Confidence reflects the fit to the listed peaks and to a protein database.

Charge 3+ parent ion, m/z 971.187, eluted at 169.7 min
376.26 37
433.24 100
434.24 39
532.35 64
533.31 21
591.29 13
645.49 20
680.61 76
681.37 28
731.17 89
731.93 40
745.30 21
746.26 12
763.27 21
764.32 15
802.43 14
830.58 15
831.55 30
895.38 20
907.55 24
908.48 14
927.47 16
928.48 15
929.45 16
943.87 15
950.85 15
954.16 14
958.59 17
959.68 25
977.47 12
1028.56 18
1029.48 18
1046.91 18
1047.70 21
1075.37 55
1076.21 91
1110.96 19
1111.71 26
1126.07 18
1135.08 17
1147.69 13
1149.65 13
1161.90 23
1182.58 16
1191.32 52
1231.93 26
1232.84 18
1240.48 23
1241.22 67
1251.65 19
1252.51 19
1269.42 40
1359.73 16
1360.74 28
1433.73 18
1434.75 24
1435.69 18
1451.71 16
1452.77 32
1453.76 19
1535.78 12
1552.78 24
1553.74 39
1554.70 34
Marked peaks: 376.26 -> y1 | 433.24 -> y2 | 434.24 -> y2 M+1 | 532.35 -> y3 | 533.31 -> y3 M+1 | 591.29 -> b5 | 645.49 -> y4 | 680.61 -> y10(2+) | 731.17 -> y11(2+) | 745.30 -> b7-H2O | 746.26 -> b7-H2O M+1 | 763.27 -> b7 | 802.43 -> b8-H2O | 895.38 -> y14(2+) | 907.55 -> y6 | 908.48 -> y6 M+1 | 959.68 -> y15-H2O(2+) | 1046.91 -> y17(2+) | 1075.37 -> y18(2+) | 1110.96 -> y19(2+) | 1149.65 -> y8 | 1251.65 -> b12 | 1359.73 -> y10 | 1433.73 -> b14-H2O | 1451.71 -> b14 | 1535.78 -> b15-NH3 | 1552.78 -> b15
Candidate: YVWAATAGGVFQSITPIEIDM[Oxidation]IVGK[TMT6plex], 0.99
Modified residues: oxidation on M21 and a TMT 6/10/11-plex tag on K25; Monoisotopic mass: 2910.5404 Da; Backbone bonds with an ion: 14 of 24; Source protein: Profilin-2 (PFN2, P35080); Protein positions: 30-54; Protein's organism: Homo sapiens; Precursor neutral mass: 2910.539 Da; Residues whose order the peaks leave open: Y1-A5, G9-F11, S13-I14, P16-I17, E18-I19, D20-M21

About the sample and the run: The biological material was derived from Homo sapiens. The sample: strain: SH-SY5Y; material: cell lysate; extract: streptavidin enrichment of probe-labelled proteins. Digest: trypsin. How were the spectra acquired? On Orbitrap Fusion Lumos, using CID. Low-resolution MS/MS; allow 0.5 m/z on fragment masses.